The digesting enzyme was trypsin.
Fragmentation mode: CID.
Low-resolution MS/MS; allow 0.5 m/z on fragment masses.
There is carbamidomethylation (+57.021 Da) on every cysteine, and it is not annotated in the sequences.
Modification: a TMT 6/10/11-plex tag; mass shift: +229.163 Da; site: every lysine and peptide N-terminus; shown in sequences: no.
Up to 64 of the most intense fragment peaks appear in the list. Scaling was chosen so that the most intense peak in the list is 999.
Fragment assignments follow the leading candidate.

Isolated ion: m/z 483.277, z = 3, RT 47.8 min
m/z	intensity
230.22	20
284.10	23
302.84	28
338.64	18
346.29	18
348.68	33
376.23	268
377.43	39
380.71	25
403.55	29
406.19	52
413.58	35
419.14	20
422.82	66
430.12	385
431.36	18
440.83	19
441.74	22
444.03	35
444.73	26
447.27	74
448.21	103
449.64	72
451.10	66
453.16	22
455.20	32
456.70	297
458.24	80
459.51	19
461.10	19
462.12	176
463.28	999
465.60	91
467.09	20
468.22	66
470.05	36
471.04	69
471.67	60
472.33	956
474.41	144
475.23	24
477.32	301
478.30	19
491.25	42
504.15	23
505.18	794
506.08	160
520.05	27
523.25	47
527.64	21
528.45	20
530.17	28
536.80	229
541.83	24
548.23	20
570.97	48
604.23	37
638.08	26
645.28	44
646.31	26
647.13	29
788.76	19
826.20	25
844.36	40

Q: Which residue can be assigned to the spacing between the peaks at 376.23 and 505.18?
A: A residue mass of 129.04, that of glutamate (E), matches the observed gap of 128.95.

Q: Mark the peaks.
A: y1 (376.23), y1 iso1 (377.43), y6-H2O++ (430.12), b2-NH3 (455.20), b7-H2O++ (463.28), b7++ or b2 (472.33), precursor-H2O+++ (477.32), y2 (505.18), y2 iso1 (506.08), b8++ or y8-H2O++ (536.80), y3 (604.23), b6 (844.36)

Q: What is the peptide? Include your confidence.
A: QNVADSVEK (0.99)

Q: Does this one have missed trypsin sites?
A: Zero missed sites.

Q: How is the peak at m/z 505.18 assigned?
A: The m/z 505.18 peak is y2, meaning the last 2 residues (EK), charge 1+.

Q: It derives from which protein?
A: Phosphatidylinositol 3,4,5-trisphosphate-dependent Rac exchanger 1 protein (Prex1, Q69ZK0), residues 76 to 84.

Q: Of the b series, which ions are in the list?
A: b6.